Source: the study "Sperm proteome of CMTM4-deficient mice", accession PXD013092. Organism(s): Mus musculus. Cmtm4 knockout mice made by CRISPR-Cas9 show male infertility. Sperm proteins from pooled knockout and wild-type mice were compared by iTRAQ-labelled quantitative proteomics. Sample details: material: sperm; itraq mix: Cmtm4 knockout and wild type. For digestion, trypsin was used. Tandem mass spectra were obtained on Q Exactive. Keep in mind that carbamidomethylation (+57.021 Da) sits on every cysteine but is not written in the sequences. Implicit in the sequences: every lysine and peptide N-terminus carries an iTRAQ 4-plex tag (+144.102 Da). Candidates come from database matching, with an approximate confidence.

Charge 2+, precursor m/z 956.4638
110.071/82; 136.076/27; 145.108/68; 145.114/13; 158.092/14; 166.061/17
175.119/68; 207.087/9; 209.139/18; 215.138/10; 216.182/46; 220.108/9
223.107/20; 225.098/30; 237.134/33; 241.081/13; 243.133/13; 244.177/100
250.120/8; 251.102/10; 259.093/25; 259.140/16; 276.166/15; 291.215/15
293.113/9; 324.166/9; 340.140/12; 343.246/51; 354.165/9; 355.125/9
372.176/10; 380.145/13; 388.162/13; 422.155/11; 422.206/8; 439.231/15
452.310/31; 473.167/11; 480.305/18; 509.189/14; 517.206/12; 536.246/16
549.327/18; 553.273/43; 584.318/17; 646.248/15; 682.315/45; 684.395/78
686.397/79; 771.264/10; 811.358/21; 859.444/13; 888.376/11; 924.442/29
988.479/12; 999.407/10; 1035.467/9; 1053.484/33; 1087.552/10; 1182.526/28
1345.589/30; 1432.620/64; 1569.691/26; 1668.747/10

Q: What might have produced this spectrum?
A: VVHSYEELEENYTR (very high, 99%)

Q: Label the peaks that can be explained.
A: 244.18 (b1), 110.07 (imm H), 175.12 (y1), 145.11 (whole tag), 1432.62 (y11), 343.25 (b2), 216.18 (a1), 682.32 (y5), 553.27 (y4), 237.13 (int VH), 1053.48 (y8), 452.31 (a3), 225.10 (int HS), 1345.59 (y10), 924.44 (y7), 1182.53 (y9), 136.08 (imm Y), 1569.69 (y12), 259.09 (int EE), 811.36 (y6), 223.11 (int SY-CO), 549.33 (b4-H2O), 480.31 (b3), 209.14 (int VH-CO), 536.25 (y4-NH3), 259.14 (y2-NH3), 439.23 (y3), 276.17 (y2), 158.09 (y1-NH3), 509.19 (int SYEE), 380.15 (int SYE), 388.16 (int HSY), 241.08 (int EE-H2O), 243.13 (int EL), 859.44 (b6), 517.21 (int HSYE), 988.48 (b7), 422.16 (int YEE), 251.10 (int SY), 372.18 (int EEL), 1668.75 (y13), 215.14 (int EL-CO), 207.09 (int HS-H2O), 354.17 (int EEL-H2O), 1035.47 (y8-H2O), 324.17 (int VHS), 293.11 (int YE), 422.21 (y3-NH3)

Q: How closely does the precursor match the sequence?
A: From the calculated m/z, 956.4639, an error of -0.1 ppm follows.

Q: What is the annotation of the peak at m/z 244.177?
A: That's b1 at m/z 244.177, in other words the first residue (V), charge 1+.